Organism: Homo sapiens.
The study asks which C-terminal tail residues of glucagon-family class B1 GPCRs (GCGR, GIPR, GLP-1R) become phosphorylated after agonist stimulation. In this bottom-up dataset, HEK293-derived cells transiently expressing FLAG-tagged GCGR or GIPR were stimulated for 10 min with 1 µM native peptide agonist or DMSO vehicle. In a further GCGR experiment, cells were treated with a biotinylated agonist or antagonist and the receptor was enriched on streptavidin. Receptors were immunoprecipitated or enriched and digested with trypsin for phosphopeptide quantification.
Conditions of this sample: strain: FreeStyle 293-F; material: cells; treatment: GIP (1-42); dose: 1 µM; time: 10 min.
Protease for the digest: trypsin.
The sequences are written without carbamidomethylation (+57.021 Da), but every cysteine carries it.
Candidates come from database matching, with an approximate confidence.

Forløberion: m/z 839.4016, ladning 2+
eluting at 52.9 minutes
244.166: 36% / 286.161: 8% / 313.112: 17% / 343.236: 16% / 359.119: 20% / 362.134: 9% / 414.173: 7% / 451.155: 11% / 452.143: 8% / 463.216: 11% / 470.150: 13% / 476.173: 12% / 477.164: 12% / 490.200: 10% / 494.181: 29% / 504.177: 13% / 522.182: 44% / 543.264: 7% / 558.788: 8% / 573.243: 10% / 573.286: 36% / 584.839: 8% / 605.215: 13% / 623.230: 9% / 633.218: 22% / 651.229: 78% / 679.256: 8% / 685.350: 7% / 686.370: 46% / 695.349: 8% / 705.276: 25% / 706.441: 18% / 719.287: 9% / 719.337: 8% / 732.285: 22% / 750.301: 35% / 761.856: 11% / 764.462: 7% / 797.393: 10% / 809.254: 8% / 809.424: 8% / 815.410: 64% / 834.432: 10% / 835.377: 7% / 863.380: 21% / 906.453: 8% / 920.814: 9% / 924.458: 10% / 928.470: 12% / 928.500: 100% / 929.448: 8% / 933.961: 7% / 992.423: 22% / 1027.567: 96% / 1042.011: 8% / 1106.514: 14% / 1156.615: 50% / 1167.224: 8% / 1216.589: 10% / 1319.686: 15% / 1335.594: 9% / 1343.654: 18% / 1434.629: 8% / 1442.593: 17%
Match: AGDDYEVLELDDVPK
Assignment confidence: 99%
Mass error: +6.3 ppm; Cleavages seen: 9 of 14; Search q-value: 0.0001; Source protein: E3 ubiquitin-protein ligase Praja-2 (PJA2, O43164); Residues: 59-73; Neutral mass: 1676.789 Da; Residues the ladder does not order: A1-D4, P14-K15
Peaks accounted for:
y(8) 928.500
y(9) 1027.567
b(6) 651.229
y(7) 815.410
y(10) 1156.615
y(6) 686.370
b(5) 522.182
y(5) 573.286
y(2) 244.166
b(7) 750.301
b(9) 992.423
b(6)-18 633.218
b(7)-18 732.285
b(8) 863.380
b(4) 359.119
y(3) 343.236
y(11) 1319.686
b(5)-18 504.177
y(7)-18 797.393
a(6) 623.230
b(13) 1434.629